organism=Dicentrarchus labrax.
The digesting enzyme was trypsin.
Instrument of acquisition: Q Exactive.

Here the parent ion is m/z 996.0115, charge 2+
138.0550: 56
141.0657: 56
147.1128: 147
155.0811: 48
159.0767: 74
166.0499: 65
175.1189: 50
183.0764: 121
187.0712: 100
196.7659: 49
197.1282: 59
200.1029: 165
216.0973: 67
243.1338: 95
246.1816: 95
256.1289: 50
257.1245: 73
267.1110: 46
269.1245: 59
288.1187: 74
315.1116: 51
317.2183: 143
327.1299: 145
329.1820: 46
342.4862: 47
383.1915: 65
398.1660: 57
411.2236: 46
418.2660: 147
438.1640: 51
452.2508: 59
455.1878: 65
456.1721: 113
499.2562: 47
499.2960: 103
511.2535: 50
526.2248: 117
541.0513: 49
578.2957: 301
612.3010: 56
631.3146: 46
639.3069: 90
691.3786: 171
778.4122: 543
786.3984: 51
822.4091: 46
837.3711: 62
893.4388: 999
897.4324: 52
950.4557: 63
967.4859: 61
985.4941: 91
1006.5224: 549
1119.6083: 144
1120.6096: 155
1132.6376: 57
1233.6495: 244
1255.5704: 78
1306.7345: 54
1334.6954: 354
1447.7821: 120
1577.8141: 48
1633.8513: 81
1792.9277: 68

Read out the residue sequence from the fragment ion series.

Charge 2+ and m/z 996.0115 put the neutral mass of the precursor at 1990.008 Da.

y series read C-terminus first; origin at water plus a proton (19.018):
y1 147.1128: +128.0950 = K
y2 246.1816: +99.0688 = V
y3 317.2183: +71.0367 = A
y4 418.2660: +101.0477 = T
y5 578.2957: +160.0297 = C(+57.02)
y6 691.3786: +113.0829 = L/I
y7 778.4122: +87.0336 = S
y8 893.4388: +115.0266 = perhaps D
y9 1006.5224: +113.0836 = L/I
y10 1119.6083: +113.0859 = L/I
y11 1233.6495: +114.0412 = N
y12 1334.6954: +101.0459 = T
y13 1447.7821: +113.0867 = L/I
y ion 1633.8513: +186.0692 = possibly W, or A + D, or E + G (order not shown)
How far from the last y ion to MH+? 357.16 = a gap (residues unknown)

b ions, from the N-terminus, starting at a proton (1.007):
b2 200.1029: +199.0956 = possibly A + Q (order not shown)
b3 257.1245: +57.0216 = G
b ion 985.4941: +728.3696 = a gap (residues unknown)

Across the two ladders, b 257.1245 to the complement of y 1633.8513: 101.05 = T

These singly charged ions give only part of the sequence: [199.0956 Da]GT[186.0692 Da]LTNLL[115.0266 Da]SLC[+57.0215]TAVK. I and L are not distinguished.

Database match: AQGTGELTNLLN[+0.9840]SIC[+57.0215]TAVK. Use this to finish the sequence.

Gap 199.0956 -> AQ (199.096)
Gap 186.0692 -> GE (186.064)
Gap 115.0266 -> N[+0.9840] (115.027)
The peptide's calculated mass is 1990.004 Da.

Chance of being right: 99%
Matched peaks:
* 141.0657 = internal GT-H2O
* 147.1128 = y1
* 159.0767 = internal GT
* 183.0764 = b2-NH3
* 187.0712 = internal GE
* 200.1029 = b2
* 216.0973 = internal TN
* 243.1338 = internal EL
* 246.1816 = y2
* 257.1245 = b3
* 288.1187 = internal TGE
* 317.2183 = y3
* 329.1820 = internal LTN
* 398.1660 = b5-NH3
* 418.2660 = y4
* 526.2248 = b6-H2O
* 578.2957 = y5
* 639.3069 = b7-H2O
* 691.3786 = y6
* 778.4122 = y7
* 893.4388 = y8
* 967.4859 = b10-H2O
* 985.4941 = b10
* 1006.5224 = y9
* 1119.6083 = y10
* 1120.6096 = y10 isotope
* 1233.6495 = y11
* 1334.6954 = y12
* 1447.7821 = y13
* 1633.8513 = y15